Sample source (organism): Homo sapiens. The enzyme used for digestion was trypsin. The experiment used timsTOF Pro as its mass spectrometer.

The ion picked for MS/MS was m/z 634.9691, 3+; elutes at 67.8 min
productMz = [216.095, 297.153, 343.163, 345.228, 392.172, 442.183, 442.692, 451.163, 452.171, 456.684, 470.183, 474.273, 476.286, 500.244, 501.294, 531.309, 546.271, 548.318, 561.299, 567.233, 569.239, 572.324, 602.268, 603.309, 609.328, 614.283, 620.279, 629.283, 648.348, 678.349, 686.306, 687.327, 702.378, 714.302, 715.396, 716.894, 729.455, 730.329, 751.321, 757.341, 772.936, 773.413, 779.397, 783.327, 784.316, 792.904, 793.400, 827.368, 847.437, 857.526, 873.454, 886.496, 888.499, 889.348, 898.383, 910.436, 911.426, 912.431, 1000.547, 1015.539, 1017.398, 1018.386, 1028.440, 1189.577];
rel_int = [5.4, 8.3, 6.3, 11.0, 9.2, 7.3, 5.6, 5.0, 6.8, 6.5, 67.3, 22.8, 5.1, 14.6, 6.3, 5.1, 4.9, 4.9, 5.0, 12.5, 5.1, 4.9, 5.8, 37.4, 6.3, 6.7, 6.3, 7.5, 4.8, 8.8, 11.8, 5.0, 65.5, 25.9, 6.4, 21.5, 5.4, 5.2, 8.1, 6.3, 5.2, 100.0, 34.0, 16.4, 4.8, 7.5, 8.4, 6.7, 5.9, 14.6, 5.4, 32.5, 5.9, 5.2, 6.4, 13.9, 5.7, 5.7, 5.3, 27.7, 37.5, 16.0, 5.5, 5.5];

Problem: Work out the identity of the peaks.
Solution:
| m/z | ion |
|---|---|
| 345.228 | y3 |
| 442.183 | a4 |
| 451.163 | int(FC(pam)E) |
| 452.171 | b4-18 |
| 470.183 | b4 |
| 474.273 | y4 |
| 567.233 | b5 |
| 603.309 | y5 |
| 629.283 | precursor-17^3 |
| 686.306 | a6 |
| 702.378 | y6 |
| 714.302 | b6 |
| 773.413 | y7 |
| 886.496 | y8 |
| 1015.539 | y9 |
| 1017.398 | b8 |
| 1189.577 | y10 |

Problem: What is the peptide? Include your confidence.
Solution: HSMNPFC(pam)EIAVEEAVR, secure
Probably co-isolated: NATNVEQSFMTM(ox)AAEIK/3 at m/z 634.30, with b5 500.244, y6 678.349, b7 757.341, y7 779.397, y8 910.436